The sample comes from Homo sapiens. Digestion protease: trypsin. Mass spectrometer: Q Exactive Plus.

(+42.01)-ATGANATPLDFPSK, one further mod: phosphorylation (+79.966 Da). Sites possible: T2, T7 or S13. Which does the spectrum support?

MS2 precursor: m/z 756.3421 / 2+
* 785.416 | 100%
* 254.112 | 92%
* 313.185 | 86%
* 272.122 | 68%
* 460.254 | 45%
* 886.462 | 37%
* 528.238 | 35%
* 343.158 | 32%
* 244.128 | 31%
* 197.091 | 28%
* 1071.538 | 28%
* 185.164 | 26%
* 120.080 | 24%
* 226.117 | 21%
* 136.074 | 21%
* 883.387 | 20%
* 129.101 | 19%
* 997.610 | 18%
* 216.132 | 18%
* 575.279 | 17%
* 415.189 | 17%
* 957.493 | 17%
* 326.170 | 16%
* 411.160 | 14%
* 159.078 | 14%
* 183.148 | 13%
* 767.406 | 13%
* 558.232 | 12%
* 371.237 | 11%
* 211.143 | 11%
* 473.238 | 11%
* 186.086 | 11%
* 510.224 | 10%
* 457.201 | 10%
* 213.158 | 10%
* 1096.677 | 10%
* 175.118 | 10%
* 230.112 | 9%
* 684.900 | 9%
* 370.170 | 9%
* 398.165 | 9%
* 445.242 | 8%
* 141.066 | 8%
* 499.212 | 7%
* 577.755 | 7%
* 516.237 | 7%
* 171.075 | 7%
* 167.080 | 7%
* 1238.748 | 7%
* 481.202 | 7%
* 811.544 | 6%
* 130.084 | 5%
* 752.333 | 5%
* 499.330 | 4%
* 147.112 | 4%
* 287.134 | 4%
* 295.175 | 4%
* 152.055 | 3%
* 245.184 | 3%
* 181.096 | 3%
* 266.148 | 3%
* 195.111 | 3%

Site = S13; peptide = (+42.01)-ATGANATPLDFPS(+79.97)K. Ion evidence (y3 at 411.160, y4 at 558.232 and y7 at 883.387) fits S13, not T7. Take b3 at 272.122, b4 at 343.158 and b6 at 528.238: this evidence fits S13 and not T2.

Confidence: 99%
Identified fragments:
120.08: imm F
129.10: y1-H2O
130.08: y1-NH3
147.11: y1
183.15: internal PL-CO
186.09: internal AN
197.09: b2-H2O
211.14: internal PL
216.13: y2-H3PO4
230.11: internal TGA
244.13: a3
254.11: b3-H2O
272.12: b3
287.13: internal NAT
313.19: y3-H3PO4
326.17: internal PLD
343.16: b4
411.16: y3
457.20: b5
460.25: y4-H3PO4
473.24: internal PLDF
510.22: b6-H2O
528.24: b6
558.23: y4
575.28: y5-H3PO4
785.42: y7-H3PO4
883.39: y7
886.46: y8-H3PO4
957.49: y9-H3PO4
1071.54: y10-H3PO4